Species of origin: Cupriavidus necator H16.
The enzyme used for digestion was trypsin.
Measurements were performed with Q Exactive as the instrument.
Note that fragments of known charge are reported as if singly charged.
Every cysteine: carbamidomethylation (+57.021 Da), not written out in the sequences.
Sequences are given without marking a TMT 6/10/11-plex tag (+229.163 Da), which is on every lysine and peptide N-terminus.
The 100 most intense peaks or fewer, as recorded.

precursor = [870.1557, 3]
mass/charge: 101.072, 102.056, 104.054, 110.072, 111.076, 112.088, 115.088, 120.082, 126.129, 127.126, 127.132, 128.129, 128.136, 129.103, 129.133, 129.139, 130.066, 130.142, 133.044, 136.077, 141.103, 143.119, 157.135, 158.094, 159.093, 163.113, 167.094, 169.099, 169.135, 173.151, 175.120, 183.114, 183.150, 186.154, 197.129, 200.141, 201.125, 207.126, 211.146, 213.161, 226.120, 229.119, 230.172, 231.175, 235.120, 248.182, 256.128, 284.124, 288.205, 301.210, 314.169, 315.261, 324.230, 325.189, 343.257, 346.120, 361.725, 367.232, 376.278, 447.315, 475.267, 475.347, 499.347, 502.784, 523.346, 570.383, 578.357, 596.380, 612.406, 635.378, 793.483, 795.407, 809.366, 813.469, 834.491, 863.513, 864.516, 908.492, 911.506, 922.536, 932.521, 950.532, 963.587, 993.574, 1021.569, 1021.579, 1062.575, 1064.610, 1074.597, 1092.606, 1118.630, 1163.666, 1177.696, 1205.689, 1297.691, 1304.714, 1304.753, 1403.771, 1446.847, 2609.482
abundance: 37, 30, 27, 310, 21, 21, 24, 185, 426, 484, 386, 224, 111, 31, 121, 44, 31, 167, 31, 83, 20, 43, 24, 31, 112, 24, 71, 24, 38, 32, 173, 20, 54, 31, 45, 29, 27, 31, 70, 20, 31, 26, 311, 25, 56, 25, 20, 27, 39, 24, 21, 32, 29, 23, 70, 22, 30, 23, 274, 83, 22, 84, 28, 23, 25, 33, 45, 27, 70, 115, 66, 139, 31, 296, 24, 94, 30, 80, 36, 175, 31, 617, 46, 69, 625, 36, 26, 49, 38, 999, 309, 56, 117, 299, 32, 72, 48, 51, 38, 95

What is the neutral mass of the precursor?
2607.445 Da, obtained as 3 × (m/z − 1.00728).

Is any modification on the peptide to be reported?
No modification to report.

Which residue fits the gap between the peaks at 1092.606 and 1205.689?
Observed difference: 113.083. Matching residue: leucine or isoleucine (L/I). Residue mass: 113.084.

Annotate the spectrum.
376.278 y1, 447.315 y2, 578.357 y3, 635.378 y4, 795.407 y5, 908.492 y6, 1021.579 y7, 1118.630 y8, 1304.714 y9, 1403.771 y10, 343.257 b1, 499.347 b3, 570.383 b4, 813.469 b7, 950.532 b8, 1021.569 b9, 1092.606 b10, 1205.689 b11, 1304.753 b12, 502.784 y7-NH3^2, 932.521 b8-H2O, 1074.597 b10-H2O, 315.261 a1, 922.536 a8, 993.574 a9, 1064.610 a10, 1177.696 a11, 183.150 int. PL-CO, 211.146 int. PL, 213.161 int. IV, 324.230 int. PLL, 104.054 immonium M, 110.072 immonium H, 133.044 immonium C(cam), 159.093 immonium W, 230.172 cleaved tag, 126.129 reporter ion, 127.126 reporter ion, 127.132 reporter ion, 128.129 reporter ion, 128.136 reporter ion, 129.133 reporter ion, 129.139 reporter ion, 130.142 reporter ion, 111.076 immonium H M+1, 231.175 cleaved tag M+1

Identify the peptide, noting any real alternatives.
LGVAAGDHAAIVWPLLCGMAK
Probability: 99%
Could also be: none

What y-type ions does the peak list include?
y1, y2, y3, y4, y5, y6, y7, y8, y9 and y10.

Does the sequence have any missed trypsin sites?
Zero.

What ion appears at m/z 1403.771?
The peak at m/z 1403.771 is assigned to y10, which represents the last 10 residues (VWPLLCGMAK), charge 1+.

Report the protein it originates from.
Enoyl-CoA hydratase (H16_A0142, Q0KFC7), residues 157 to 177.